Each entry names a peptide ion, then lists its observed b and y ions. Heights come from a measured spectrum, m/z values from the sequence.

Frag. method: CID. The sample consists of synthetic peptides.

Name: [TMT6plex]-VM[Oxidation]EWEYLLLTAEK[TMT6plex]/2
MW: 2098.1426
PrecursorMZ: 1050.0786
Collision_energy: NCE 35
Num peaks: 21
329.2386 182 b1
376.2757 409 y1
476.2740 45 b2
505.3183 318 y2
576.3555 454 y3
605.3166 227 b3
677.4031 908 y4
790.4872 818 y5
791.3959 999 b4
885.9629 91 y12++
903.5712 590 y6
920.4385 409 b5
1016.6553 318 y7
1083.5018 227 b6
1179.7186 409 y8
1196.5859 227 b7
1308.7612 182 y9
1309.6699 590 b8
1422.7540 136 b9
1494.8406 136 y10
1623.8832 45 y11

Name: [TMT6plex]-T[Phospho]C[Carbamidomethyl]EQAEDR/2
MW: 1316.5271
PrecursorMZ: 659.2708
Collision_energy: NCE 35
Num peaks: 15
290.1459 579 y2
374.1670 30 y6++
411.1842 410 b1
419.1885 140 y3
454.1823 20 y7++
490.2256 360 y4
571.2148 260 b2
618.2842 939 y5
700.2574 549 b3
747.3268 260 y6
828.3160 340 b4
899.3531 210 b5
907.3574 999 y7
1028.3958 559 b6
1143.4227 539 b7

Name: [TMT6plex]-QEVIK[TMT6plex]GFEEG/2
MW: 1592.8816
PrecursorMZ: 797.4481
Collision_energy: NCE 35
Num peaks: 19
358.2288 170 b1
487.2714 450 b2
528.8445 569 b5++
538.2144 10 y5
554.3160 30 y8++
557.3552 280 b6++
586.3398 340 b3
618.8373 40 y9++
630.8895 609 b7++
695.4108 999 b8++
699.4238 330 b4
759.9321 949 b9++
895.4723 400 y6
1008.5563 340 y7
1056.6818 40 b5
1107.6248 290 y8
1113.7032 20 b6
1236.6674 270 y9
1260.7716 30 b7

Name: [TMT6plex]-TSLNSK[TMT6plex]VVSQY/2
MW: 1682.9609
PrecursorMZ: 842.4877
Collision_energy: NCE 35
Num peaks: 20
331.2179 50 b1
397.1718 10 y3
418.2499 50 b2
531.3340 110 b3
545.3370 300 b6++
595.3086 380 y5
644.4055 579 b8++
645.3769 480 b4
687.9215 420 b9++
732.4089 50 b5
751.9507 999 b10++
952.5665 60 y6
1039.5985 60 y7
1089.6669 60 b6
1153.6415 80 y8
1188.7352 50 b7
1266.7255 40 y9
1287.8037 70 b8
1353.7576 80 y10
1374.8357 20 b9